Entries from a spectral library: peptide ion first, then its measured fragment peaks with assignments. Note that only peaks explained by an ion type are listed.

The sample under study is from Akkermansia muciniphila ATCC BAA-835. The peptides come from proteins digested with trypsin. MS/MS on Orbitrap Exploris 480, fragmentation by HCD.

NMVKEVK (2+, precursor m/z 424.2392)
104.053 = 18 [immonium M]
129.102 = 38 [y_1-H2O]
130.086 = 21 [y_1-NH3]
147.113 = 36 [y_1]
218.096 = 50 [a_2]
228.171 = 11 [y_2-H2O]
229.065 = 5 [b_2-NH3]
246.091 = 32 [b_2]
246.181 = 42 [y_2]
345.160 = 16 [b_3]
357.212 = 36 [y_3-H2O]
367.218 = 24 [y_6^2]
375.222 = 14 [y_3]
415.726 = 26 [prec-NH3^2]
485.311 = 5 [y_4-H2O]
488.253 = 7 [int MVKE]
503.319 = 44 [y_4]
574.304 = 3 [a_5]
584.376 = 6 [y_5-H2O]
585.269 = 9 [b_5-NH3]
602.295 = 12 [b_5]
602.391 = 100 [y_5]
673.368 = 3 [a_6]
701.365 = 5 [b_6]
733.427 = 26 [y_6]
Assignment confidence: confident

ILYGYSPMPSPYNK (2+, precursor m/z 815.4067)
129.102 = 22 [y_1-H2O]
136.076 = 100 [immonium Y]
199.180 = 74 [a_2]
221.092 = 11 [int YG]
227.175 = 56 [b_2]
249.160 = 43 [int LY-CO]
261.157 = 12 [y_2]
277.155 = 23 [int LY]
334.176 = 18 [int LYG]
384.155 = 15 [int YGY]
447.262 = 11 [b_4]
497.240 = 7 [int LYGY]
504.245 = 8 [y_4-NH3]
521.272 = 53 [y_4]
608.304 = 9 [y_5]
687.346 = 9 [y_6-H2O]
705.357 = 100 [y_6]
836.396 = 11 [y_7]
933.450 = 96 [y_8]
1002.474 = 7 [y_9-H2O]
1020.482 = 62 [y_9]
1183.547 = 14 [y_10]
1240.572 = 44 [y_11]
1403.634 = 32 [y_12]
1404.632 = 33 [y_12 iso1]
Assignment confidence: confident